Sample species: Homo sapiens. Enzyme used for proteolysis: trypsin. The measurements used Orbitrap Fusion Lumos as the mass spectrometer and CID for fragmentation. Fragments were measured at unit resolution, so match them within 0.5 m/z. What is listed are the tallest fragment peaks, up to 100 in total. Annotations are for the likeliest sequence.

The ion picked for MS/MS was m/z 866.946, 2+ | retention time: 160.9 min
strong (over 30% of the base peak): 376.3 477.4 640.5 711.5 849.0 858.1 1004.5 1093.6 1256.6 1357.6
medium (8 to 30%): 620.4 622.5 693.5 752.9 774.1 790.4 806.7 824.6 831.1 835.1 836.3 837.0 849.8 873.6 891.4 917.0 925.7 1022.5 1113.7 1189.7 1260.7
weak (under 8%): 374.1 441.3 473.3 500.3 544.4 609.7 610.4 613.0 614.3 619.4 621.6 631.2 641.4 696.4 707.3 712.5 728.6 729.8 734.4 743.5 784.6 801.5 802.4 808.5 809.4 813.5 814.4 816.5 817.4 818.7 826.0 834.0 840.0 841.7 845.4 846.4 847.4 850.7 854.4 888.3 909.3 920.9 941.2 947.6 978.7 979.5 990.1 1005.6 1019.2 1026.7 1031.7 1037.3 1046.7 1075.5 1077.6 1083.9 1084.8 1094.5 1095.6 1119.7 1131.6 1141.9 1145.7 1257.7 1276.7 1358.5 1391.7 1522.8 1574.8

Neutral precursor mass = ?
M = (m/z − 1.00728) × 2 = 1731.877 Da.

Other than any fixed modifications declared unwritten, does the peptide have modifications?
Yes, modified as follows: acetylation on the N-terminus and a TMT 6/10/11-plex tag on K13.

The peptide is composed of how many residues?
13 residues long.

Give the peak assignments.
376.3: y1 +K(tmt)
477.4: y2 +T
640.5: y3 +Y
711.5: y4 +A
824.6: y5 +L
925.7: y6 +T
1026.7: y7 +T
1113.7: y8 +S
1260.7: y9 +F
374.1: b3 +(ac)-SDE
473.3: b4 +V
620.4: b5 +F
707.3: b6 +S
808.5: b7 +T
1022.5: b9 +TL
1093.6: b10 +A
1256.6: b11 +Y
1357.6: b12 +T
622.5: y3-H2O
693.5: y4-H2O
790.4: b7-H2O
891.4: b8-H2O
1004.5: b9-H2O
1075.5: b10-H2O
858.1: p-H2O++
641.4: y3 iso1
712.5: y4 iso1
1005.6: b9-H2O iso1
1094.5: b10 iso1
1257.7: b11 iso1
1358.5: b12 iso1

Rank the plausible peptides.
(ac)-SDEVFSTTLAYTK(tmt)
Conf.: 99%

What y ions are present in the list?
y1, y2, y3, y4, y5, y6, y7, y8 and y9.